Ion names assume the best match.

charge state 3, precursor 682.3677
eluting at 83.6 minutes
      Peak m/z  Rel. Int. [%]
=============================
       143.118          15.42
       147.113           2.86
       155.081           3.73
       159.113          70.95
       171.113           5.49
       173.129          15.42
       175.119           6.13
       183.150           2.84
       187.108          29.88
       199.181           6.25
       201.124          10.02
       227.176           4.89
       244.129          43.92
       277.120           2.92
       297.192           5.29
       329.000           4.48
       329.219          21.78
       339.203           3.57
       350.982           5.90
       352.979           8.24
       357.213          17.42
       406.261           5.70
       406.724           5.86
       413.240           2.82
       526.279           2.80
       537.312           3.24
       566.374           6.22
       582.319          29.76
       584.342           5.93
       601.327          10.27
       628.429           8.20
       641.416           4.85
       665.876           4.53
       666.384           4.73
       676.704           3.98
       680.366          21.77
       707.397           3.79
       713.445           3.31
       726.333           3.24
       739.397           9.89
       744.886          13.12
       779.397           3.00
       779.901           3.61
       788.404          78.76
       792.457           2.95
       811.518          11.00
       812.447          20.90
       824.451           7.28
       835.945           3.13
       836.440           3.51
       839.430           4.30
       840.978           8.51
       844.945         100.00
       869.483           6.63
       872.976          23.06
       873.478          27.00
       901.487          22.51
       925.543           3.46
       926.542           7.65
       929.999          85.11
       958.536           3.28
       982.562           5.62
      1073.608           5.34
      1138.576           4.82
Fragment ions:
mz,ion
143.12,int GI-CO
159.11,a2
171.11,int GI
173.13,int IS-CO
175.12,y1
187.11,b2
199.18,int II-CO
201.12,int IS
227.18,int II
244.13,b3
329.22,a4
339.20,b4-H2O
357.21,b4
413.24,int DIAI
601.33,y10²⁺
628.43,y5
680.37,y12²⁺
744.89,y13²⁺
779.40,y14-H2O²⁺
779.90,y14-H2O²⁺ isotope
788.40,y14²⁺
835.95,y15-H2O²⁺
836.44,y15-NH3²⁺
844.95,y15²⁺
901.49,y16²⁺
930.00,y17²⁺
Putative peptide: SVGIISEGTETVEDIAIRR
ID confidence: 99%
PTMs: none; Elemental formula: C86H149N25O32; Precursor error: +0.6 ppm; Share of listed intensity explained: 69%; Precursor neutral mass: 2044.081 Da; Stretches of unproven order: S1-V2, G8-T9, E10-D14, I15-R18

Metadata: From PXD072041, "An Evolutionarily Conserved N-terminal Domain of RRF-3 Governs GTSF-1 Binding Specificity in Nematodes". Organisms in this study: Caenorhabditis briggsae and Pristionchus pacificus. Conditions of this sample: material: whole animals (gravid adults); genotype: wild type; treatment: IgG control (rabbit IgG); time: adult; extract: immunoprecipitation. Protein digestion was performed with trypsin. Precursors were fragmented using HCD; instrument: Q Exactive Plus.